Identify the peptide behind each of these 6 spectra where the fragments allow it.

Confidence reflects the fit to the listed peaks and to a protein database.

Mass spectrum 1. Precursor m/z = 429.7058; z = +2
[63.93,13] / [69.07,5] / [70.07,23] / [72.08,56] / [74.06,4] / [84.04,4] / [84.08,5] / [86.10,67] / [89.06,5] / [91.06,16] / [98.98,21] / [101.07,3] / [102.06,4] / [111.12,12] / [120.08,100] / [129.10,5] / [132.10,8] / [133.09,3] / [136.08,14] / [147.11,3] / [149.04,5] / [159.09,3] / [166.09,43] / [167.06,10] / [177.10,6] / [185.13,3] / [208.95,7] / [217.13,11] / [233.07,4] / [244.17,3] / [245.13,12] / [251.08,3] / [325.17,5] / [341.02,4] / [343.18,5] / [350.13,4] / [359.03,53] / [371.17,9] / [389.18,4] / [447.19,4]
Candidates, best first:
  YDAPFVF (prob. 30%)
Peak annotations: imm. F 120.08, imm. V 72.08, y1 166.09, imm. P 70.07, imm. Y 136.08, int. PF 245.13, int. PF-CO 217.13, b3 350.13, b4 447.19

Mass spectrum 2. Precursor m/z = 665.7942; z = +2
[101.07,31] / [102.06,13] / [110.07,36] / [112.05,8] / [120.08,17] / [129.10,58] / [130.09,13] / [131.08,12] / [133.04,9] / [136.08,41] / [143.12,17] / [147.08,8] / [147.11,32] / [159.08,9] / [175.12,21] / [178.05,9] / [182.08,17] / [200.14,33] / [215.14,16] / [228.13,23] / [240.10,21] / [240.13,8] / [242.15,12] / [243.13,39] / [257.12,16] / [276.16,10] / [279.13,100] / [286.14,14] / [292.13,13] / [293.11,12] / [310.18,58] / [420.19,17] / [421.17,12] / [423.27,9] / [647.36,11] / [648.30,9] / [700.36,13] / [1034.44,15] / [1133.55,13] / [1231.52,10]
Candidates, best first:
  ENYHHNIGSPY (prob. 40%)
Peak annotations: y2 279.13, imm. Y 136.08, imm. H 110.07, y1 182.08, b9-H2O 1034.44, a1 102.06

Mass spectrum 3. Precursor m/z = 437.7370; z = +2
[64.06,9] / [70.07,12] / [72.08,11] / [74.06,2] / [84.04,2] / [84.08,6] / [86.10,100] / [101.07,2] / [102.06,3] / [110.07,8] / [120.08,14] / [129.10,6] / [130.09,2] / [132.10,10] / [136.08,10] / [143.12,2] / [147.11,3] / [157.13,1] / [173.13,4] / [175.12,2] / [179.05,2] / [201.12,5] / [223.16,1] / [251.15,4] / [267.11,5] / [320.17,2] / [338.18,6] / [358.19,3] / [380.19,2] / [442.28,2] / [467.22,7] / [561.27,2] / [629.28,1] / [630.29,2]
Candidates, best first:
  HELSYLL (prob. 55%)
Peak annotations: imm. L/I 86.10, imm. Y 136.08, y1 132.10, imm. H 110.07, b4 467.22, int. LS 201.12, b2 267.11, int. LS-CO 173.13, imm. E 102.06, imm. E-H2O 84.04, b3 380.19, b5 630.29

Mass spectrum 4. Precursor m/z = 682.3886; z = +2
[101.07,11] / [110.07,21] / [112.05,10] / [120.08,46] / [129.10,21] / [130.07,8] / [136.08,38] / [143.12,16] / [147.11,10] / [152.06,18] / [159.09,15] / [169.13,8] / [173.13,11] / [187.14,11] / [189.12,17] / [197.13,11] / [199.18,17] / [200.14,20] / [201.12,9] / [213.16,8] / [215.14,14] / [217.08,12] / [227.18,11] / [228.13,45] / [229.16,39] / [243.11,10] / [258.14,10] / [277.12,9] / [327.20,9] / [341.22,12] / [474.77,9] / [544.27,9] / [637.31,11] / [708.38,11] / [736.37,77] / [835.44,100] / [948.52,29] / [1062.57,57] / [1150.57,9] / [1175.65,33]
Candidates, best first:
  AVQHSNVVINLIG (prob. 99%)
PTMs: none
Formula: C60H102N18O18
Protein match: NADH dehydrogenase [ubiquinone] 1 alpha subcomplex subunit 9, mitochondrial (Ndufa9, Q9DC69)
Cleavage: one end was not made by the enzyme
Peak annotations: b8 835.44, b7 736.37, b10 1062.57, int. VQ 228.13, b11 1175.65, b9 948.52, imm. H 110.07, int. VQ-CO 200.14, int. LI-CO 199.18, y2 189.12, a2 143.12, int. INL 341.22, int. LI 227.18, imm. Q 101.07, a7 708.38, b6 637.31, b9++ 474.77, int. VIN 327.20, int. VI 213.16

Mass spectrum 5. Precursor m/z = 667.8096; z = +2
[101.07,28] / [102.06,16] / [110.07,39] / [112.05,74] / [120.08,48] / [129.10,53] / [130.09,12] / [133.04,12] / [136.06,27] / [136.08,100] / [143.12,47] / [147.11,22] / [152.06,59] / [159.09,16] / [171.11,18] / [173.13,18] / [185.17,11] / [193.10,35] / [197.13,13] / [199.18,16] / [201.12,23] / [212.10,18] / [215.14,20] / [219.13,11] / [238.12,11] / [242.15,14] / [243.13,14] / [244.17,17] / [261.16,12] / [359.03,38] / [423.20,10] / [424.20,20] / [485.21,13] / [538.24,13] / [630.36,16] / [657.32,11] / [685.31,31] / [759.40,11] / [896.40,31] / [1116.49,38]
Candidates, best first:
  AQSHNFPNYGLS (prob. 90%)
PTMs: none
Formula: C59H83N17O19
Protein match: Haloacid dehalogenase-like hydrolase domain-containing protein 3 (Hdhd3, Q9CYW4)
Cleavage: one end was not made by the enzyme
Peak annotations: imm. Y 136.08, imm. F 120.08, imm. H 110.07, b10 1116.49, b6 685.31, b8 896.40, imm. Q 101.07, y2-H2O 201.12, b5 538.24, a6 657.32, y2 219.13

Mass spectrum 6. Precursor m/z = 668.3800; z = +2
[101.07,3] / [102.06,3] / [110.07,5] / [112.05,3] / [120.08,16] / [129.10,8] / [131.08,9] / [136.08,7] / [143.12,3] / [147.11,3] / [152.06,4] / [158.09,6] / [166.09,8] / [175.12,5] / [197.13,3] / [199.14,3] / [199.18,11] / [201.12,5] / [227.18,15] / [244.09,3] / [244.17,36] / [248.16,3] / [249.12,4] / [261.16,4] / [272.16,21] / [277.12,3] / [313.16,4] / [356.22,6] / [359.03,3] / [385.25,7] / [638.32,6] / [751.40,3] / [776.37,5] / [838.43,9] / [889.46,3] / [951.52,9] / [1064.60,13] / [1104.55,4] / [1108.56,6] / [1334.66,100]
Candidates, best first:
  [Carbamidomethyl]-TLLLSIFQDTK (prob. 60%)
Peak annotations: a2 244.17, b2 272.16, imm. F 120.08, y9 1064.60, a1 131.08, y8 951.52, y7 838.43, y1-H2O 129.10, b3 385.25, y5 638.32, y1 147.11, y2 248.16, imm. Q 101.07, y6 751.40

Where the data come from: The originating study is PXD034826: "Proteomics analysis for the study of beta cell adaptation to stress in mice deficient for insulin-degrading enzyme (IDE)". The sample was sourced from Mus musculus. The study asks how deficiency of insulin-degrading enzyme (IDE) affects protein homeostasis and the unfolded protein response in pancreatic beta cells. Islets from three IDE knockout and three wild-type non-obese diabetic (NOD) mice were compared by label-free proteomics, each sample injected three times. Digestion protease: trypsin. Data acquired on timsTOF. Multiply charged fragments may be listed at their singly charged m/z, since the data were charge-deconvoluted.